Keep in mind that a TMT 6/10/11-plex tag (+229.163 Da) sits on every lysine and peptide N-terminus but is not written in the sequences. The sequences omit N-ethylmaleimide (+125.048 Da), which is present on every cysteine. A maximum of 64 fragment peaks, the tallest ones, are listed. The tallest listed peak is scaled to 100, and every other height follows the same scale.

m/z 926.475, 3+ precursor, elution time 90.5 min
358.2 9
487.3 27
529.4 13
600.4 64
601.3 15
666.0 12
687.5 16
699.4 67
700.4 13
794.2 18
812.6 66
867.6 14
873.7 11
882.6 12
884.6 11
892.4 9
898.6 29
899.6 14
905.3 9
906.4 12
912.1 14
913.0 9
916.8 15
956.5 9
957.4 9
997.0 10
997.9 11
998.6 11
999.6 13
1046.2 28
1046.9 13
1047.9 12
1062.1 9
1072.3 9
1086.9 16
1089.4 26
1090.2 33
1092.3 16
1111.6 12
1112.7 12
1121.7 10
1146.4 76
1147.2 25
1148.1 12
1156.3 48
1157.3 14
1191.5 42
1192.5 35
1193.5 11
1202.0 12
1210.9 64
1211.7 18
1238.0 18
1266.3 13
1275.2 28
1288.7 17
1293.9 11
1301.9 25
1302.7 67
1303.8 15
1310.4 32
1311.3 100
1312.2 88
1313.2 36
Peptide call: QEISPTLLMGMRPLCSAQYER (0.99)
Modified residues: only the fixed ones; Matched intensity: 35%
Peak labels:
1191.5 → y9
997.9 → y16(2+)
1046.2 → y17(2+)
1089.4 → y18(2+)
1146.4 → y19(2+)
1210.9 → y20(2+)
358.2 → b1
487.3 → b2
600.4 → b3
687.5 → b4
998.6 → b7
1111.6 → b8
794.2 → b12(2+)
1092.3 → b17(2+)
1156.3 → b18(2+)
1238.0 → b19(2+)
601.3 → b3 13C
1192.5 → y9 13C

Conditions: Organism(s): Mus musculus. The digestion used trypsin. Spectra were acquired by CID fragmentation; the instrument was LTQ Orbitrap Velos. Fragment tolerance: 0.5 m/z.